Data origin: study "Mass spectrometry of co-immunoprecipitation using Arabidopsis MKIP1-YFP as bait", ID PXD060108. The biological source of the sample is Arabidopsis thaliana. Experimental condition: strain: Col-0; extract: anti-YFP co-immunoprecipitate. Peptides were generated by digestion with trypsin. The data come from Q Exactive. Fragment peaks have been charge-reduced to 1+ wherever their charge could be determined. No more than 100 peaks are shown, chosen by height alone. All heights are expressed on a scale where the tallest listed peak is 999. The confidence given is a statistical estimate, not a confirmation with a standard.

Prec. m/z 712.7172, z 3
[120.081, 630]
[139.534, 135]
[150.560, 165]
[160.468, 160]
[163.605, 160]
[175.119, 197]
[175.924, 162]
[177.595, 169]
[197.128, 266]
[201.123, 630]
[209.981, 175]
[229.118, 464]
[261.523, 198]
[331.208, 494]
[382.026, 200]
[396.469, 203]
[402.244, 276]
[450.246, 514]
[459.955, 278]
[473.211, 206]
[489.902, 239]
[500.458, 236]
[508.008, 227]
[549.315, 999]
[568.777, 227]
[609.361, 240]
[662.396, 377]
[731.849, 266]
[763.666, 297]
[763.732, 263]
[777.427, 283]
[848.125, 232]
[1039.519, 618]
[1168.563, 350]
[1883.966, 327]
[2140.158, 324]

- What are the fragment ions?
  175.119 is y1 | 331.208 is y3 | 402.244 is y4 | 549.315 is y5 | 662.396 is y6 | 777.427 is y7 | 1039.519 is y9 | 1168.563 is y10 | 229.118 is b2 | 609.361 is b6 | 201.123 is a2 | 197.128 is PV internal | 120.081 is imm. F

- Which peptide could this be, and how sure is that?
  DLAPVIIFVEDFDLFAGVR
Probability: 0.99

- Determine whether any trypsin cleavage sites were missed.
  No.